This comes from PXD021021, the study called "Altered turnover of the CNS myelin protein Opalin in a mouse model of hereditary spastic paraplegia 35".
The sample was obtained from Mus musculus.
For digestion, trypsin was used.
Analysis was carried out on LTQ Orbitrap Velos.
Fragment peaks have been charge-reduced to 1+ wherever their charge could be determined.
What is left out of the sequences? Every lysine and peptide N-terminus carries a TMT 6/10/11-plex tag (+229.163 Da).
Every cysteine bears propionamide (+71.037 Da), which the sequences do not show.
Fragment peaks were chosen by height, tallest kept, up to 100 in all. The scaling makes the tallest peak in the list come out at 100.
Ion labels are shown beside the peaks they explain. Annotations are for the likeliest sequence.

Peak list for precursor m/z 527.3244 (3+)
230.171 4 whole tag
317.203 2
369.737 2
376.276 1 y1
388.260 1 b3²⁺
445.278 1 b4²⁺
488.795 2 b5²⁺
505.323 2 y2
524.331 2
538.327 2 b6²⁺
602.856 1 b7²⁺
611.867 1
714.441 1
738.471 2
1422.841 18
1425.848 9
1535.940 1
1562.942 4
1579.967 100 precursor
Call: KTSNSVEK, strong
Chemical formula: C60[13C]12H125N14[15N]3O21
Calculated mass: 1578.9550 Da
Precursor mass error: -2.3 ppm
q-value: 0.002
From protein: Brain enriched myelin associated protein 1 (Bcas1, F7BNZ5)
Species: Mus musculus
Precursor neutral mass: 1578.951 Da
Order taken from the database: K1-S3